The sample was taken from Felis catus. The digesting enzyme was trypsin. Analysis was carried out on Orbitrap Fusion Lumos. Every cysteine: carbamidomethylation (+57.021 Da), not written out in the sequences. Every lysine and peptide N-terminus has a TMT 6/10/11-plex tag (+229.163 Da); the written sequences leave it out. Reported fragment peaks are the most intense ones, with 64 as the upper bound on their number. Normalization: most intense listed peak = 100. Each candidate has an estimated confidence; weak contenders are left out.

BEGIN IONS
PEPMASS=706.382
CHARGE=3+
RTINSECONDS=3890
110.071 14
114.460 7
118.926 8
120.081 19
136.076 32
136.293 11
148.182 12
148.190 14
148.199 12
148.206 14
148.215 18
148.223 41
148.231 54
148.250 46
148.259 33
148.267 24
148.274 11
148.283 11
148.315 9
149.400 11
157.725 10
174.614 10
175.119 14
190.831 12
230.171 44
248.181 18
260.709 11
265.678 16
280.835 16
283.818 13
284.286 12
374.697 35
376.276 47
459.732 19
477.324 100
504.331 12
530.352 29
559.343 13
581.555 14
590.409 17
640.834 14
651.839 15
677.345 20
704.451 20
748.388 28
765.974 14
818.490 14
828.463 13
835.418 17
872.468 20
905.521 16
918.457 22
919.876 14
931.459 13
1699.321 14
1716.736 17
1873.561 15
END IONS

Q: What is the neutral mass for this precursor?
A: Taking the proton mass 1.00728 off the m/z and then multiplying by 3 gives 2116.124 Da.

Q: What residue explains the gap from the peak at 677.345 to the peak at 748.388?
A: The spacing of 71.043 matches alanine (A), whose residue mass is 71.037.

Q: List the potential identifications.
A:
- M(ox)ATQASTLYSNNITK: 0.99

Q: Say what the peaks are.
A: y1 376.276, y2 477.324, y3 590.409, y4 704.451, y5 818.490, y6 905.521, b4 677.345, b5 748.388, b6 835.418, b7-CH4SO 872.468, b7-H2O 918.457, Imm-Y 136.076, cleaved tag 230.171

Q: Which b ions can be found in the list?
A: b4, b5 and b6.

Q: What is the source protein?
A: proton-translocating NAD(P)(+) transhydrogenase (NNT, A0ABI7ZK95), residues 382 to 396.

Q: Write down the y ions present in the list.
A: y1, y2, y3, y4, y5 and y6.